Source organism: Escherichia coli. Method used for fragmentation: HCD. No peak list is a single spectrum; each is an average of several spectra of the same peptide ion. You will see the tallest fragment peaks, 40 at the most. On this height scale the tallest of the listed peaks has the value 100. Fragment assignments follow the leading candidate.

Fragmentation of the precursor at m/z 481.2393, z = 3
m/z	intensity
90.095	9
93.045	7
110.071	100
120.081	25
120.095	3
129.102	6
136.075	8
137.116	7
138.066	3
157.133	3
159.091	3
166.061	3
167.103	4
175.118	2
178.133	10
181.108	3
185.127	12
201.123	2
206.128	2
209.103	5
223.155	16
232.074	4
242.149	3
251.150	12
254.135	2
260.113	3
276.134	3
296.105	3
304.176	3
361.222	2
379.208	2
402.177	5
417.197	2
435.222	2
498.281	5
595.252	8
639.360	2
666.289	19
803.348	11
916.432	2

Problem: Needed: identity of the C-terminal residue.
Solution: Residue: arginine (R).

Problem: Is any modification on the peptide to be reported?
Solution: Yes, the peptide has carbamidomethylation on C9 and a heavy SILAC label on R12.

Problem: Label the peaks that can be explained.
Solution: 185.13 y1 +R(+10.01); 435.22 y3 +YS; 595.25 y4 +C(+57.02); 666.29 y5 +A; 803.35 y6 +H; 402.18 y6²⁺; 916.43 y7 +I; 251.15 b2 +HL; 379.21 b4 +AG; 639.36 b6 +FI; 304.18 b3-H2O; 223.16 a2; 181.11 internal HA-CO; 209.10 internal HA; 232.07 internal AC(+57.02); 242.15 internal LAG; 276.13 internal AGF; 110.07 immonium H; 120.08 immonium F; 136.08 immonium Y

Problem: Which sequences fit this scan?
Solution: HLAGFIHAC(+57.02)YSR(+10.01)
Confidence in the match: 99%
Not ruled out: none found

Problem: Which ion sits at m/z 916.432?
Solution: m/z 916.432 is y7: the last 7 residues (IHACYSR), charge 1+.